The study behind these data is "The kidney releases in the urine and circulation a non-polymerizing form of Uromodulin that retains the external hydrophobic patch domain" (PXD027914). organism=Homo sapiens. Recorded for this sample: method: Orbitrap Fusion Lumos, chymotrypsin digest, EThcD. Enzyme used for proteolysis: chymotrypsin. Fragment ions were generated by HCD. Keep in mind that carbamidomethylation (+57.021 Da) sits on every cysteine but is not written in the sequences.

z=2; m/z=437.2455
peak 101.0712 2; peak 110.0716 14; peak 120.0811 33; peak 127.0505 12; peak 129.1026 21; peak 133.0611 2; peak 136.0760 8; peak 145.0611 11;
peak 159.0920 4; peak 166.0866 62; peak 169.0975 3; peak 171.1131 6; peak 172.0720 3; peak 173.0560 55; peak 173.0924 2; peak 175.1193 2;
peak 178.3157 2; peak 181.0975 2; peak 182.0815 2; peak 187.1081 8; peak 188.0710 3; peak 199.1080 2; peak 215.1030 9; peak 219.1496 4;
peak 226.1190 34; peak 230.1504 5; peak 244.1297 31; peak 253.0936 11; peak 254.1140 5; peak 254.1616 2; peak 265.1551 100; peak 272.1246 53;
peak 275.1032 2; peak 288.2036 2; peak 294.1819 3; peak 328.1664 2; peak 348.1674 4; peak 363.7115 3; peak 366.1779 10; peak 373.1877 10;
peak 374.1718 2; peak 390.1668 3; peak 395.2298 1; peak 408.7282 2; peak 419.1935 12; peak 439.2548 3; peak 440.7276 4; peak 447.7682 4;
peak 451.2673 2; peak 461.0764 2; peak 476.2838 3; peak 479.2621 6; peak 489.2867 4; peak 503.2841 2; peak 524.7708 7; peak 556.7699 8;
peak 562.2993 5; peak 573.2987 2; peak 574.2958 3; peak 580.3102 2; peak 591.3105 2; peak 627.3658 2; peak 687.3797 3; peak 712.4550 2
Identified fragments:
m/z 110.0716: H immonium
m/z 120.0811: F immonium
m/z 166.0866: y(1)
m/z 253.0936: b(2)
m/z 294.1819: y(2)
m/z 348.1674: b(3)-H2O
m/z 366.1779: b(3)
m/z 395.2298: y(3)
m/z 451.2673: a(4)
m/z 479.2621: b(4)
m/z 562.2993: b(5)-H2O
m/z 580.3102: b(5)
Interpretation: HDIITKF - 0.98
Calculated mass: 872.4756 Da; Error: +1.0 ppm; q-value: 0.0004; Protein's organism: Homo sapiens; Measured neutral mass: 872.476 Da